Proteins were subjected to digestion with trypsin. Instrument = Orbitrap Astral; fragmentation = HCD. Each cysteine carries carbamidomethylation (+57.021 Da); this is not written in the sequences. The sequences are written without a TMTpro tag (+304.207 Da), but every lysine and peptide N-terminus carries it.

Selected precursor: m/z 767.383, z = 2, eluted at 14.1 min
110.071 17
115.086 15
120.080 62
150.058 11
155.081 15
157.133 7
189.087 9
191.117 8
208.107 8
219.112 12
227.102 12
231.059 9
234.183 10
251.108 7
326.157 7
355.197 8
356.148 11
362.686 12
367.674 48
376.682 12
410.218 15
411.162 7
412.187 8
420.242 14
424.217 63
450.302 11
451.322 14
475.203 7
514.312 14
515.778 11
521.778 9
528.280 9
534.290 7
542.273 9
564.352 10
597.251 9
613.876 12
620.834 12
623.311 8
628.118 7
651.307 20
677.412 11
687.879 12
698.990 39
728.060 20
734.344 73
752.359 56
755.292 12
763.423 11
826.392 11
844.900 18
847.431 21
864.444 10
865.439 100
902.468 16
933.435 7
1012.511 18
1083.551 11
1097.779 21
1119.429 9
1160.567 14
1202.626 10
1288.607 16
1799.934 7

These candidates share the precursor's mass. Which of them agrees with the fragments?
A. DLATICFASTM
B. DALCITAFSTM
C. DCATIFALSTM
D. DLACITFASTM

C, namely DCATIFALSTM.

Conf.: confident, 99%
Peak labels: 150.058 y1, 251.108 y2, 420.242 b1, 651.307 b3, 752.359 b4, 865.439 b5, 1012.511 b6, 1083.551 b7, 734.344 b4-18, 847.431 b5-18, 623.311 a3, 120.080 immonium F